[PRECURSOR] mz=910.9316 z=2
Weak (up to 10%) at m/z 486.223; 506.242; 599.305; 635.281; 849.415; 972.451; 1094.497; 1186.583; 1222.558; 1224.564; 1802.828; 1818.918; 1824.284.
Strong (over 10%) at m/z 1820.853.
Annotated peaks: y4+ at 506.242, y5+ at 635.281, y6+ at 849.415, y8+ at 1094.497, y9+ at 1222.558, b4+ at 486.223, b5+ at 599.305, b8+ at 972.451, b9+ at 1186.583, parent+ at 1820.853
Candidates, best first:
* LQDEIQNMK[hydroxyisobutyryl]EEMAR - 0.40
Precursor neutral mass: 1819.849 Da

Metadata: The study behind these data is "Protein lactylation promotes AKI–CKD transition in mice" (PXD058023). Species sampled: Mus musculus. Sample details: material: kidney. Proteins were cut into peptides with trypsin. Instrument for these spectra: timsTOF Pro. Charge deconvolution was applied to those fragments whose charge was readable.